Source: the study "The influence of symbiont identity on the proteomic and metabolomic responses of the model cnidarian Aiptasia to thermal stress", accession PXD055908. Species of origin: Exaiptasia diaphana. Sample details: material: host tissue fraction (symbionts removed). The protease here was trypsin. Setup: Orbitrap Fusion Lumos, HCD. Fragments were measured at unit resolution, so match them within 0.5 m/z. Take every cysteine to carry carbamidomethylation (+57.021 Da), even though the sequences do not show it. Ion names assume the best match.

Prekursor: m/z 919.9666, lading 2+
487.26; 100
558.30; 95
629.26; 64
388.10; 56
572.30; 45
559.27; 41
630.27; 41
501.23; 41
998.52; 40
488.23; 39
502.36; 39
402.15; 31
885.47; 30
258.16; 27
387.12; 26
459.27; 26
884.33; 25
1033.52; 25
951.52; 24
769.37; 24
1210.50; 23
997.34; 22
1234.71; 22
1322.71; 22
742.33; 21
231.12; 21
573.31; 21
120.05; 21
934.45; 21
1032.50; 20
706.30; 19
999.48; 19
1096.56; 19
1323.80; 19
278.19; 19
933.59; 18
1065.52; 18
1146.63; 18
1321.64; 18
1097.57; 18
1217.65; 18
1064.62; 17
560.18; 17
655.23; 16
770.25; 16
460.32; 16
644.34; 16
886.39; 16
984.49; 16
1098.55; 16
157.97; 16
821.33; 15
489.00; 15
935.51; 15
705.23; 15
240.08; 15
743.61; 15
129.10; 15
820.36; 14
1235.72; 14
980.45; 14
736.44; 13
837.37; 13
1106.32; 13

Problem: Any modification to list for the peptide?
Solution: Negative.

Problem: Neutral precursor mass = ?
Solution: 1837.919 Da. Working: subtract the proton mass 1.00728 from the m/z, then multiply by 2.

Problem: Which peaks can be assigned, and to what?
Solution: 736.44 -> y6 | 837.37 -> y7 | 951.52 -> y8 | 1064.62 -> y9 | 1234.71 -> y11 | 1321.64 -> y12 | 258.16 -> b2 | 820.36 -> y7-NH3 | 933.59 -> y8-H2O | 934.45 -> y8-NH3 | 1217.65 -> y11-NH3 | 240.08 -> b2-H2O | 387.12 -> b3-H2O | 501.23 -> b4-NH3 | 644.34 -> b6-H2O | 984.49 -> b9-H2O | 388.10 -> b3-NH3 or y3-NH3 | 120.05 -> imm F | 935.51 -> y8-NH3 iso1 | 1235.72 -> y11 iso1

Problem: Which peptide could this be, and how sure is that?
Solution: EQFISGILNTSFPTER
Estimated probability: 0.99

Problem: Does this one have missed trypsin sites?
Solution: No site was missed.

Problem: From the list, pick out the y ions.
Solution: y6, y7, y8, y9, y11 and y12.